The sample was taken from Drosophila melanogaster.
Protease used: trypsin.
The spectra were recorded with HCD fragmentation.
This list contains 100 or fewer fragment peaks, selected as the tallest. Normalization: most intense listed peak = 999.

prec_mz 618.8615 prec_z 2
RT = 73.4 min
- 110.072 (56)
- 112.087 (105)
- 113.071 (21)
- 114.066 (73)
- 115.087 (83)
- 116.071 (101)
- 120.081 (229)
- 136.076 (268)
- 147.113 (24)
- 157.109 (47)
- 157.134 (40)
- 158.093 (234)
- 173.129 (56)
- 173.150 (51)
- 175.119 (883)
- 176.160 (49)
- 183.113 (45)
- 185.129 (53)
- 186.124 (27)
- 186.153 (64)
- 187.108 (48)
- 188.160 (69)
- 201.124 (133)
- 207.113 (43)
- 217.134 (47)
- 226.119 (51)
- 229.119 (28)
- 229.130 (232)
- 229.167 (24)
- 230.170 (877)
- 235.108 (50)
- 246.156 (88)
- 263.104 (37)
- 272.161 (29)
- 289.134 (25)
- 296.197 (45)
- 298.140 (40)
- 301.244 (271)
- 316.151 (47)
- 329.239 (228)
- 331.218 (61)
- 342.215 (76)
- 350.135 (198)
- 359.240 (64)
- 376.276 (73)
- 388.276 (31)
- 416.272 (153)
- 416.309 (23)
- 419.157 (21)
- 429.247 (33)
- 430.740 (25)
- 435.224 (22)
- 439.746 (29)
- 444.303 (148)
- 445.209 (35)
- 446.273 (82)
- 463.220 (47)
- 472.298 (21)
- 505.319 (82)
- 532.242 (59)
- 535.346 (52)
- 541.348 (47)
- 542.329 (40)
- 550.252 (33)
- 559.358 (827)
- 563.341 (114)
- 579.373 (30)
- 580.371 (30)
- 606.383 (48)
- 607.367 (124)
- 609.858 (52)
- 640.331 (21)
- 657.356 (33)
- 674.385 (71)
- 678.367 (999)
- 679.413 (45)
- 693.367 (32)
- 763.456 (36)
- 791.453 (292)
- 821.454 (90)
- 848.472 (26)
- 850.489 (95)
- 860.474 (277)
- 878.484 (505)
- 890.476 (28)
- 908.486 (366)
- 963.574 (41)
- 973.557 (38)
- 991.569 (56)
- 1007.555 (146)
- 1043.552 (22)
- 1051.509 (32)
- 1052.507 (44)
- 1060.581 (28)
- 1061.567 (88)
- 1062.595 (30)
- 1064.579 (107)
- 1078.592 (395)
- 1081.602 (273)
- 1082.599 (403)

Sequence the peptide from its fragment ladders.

Precursor m/z 618.8615 at 2+ works out to 1235.708 Da neutral mass.

The y series is read from the C-terminus and starts from water plus a proton (19.018):
y1 175.119: +156.101 = R
y2 246.156: +71.037 = A
y3 359.240: +113.084 = L/I
y4 446.273: +87.033 = S
y5 559.358: +113.085 = L/I
y6 674.385: +115.027 = D
y7 821.454: +147.069 = F
y8 908.486: +87.032 = S
Last y ion to MH+: 328.23 = V with the terminal +229.16

The b series goes from the N-terminus, and its starting value is a proton (1.007):
b1 329.239: +328.232 = V with the terminal +229.16
b2 416.272: +87.033 = S
b3 563.341: +147.069 = F
b4 678.367: +115.026 = D
b5 791.453: +113.086 = L/I
b6 878.484: +87.031 = S
b7 991.569: +113.085 = L/I
Remaining mass between the last b ion and MH+ - H2O: 227.14 = a gap (could be A + R, or L/I + N, or Q + V, in either order)

The spectrum matches [TMT6plex]-VSFDLSLAR, whose calculated mass is 1235.708 Da. These steps cannot tell L from I.

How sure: confident, 99%
Ion assignments: 175.119 is y1, 246.156 is y2, 359.240 is y3, 446.273 is y4, 559.358 is y5, 674.385 is y6, 821.454 is y7, 908.486 is y8, 329.239 is b1, 416.272 is b2, 563.341 is b3, 678.367 is b4, 791.453 is b5, 878.484 is b6, 991.569 is b7, 157.109 is y1-H2O, 158.093 is y1-NH3, 229.130 is y2-NH3, 342.215 is y3-NH3, 429.247 is y4-NH3, 541.348 is y5-H2O, 542.329 is y5-NH3, 657.356 is y6-NH3, 890.476 is y8-H2O, 860.474 is b6-H2O, 973.557 is b7-H2O, 301.244 is a1, 388.276 is a2, 535.346 is a3, 763.456 is a5, 850.489 is a6, 963.574 is a7, 609.858 is prec-H2O^2, 157.134 is int. LA-CO, 173.129 is int. LS-CO, 183.113 is int. LS-H2O, 185.129 is int. LA, 201.124 is int. LS, 207.113 is int. SF-CO, 229.119 is int. DL, 235.108 is int. SF, 263.104 is int. FD, 272.161 is int. SLA, 298.140 is int. DLS-H2O, 316.151 is int. DLS, 350.135 is int. SFD, 463.220 is int. SFDL, 112.087 is immonium R-NH3, 120.081 is immonium F, 230.170 is cleaved tag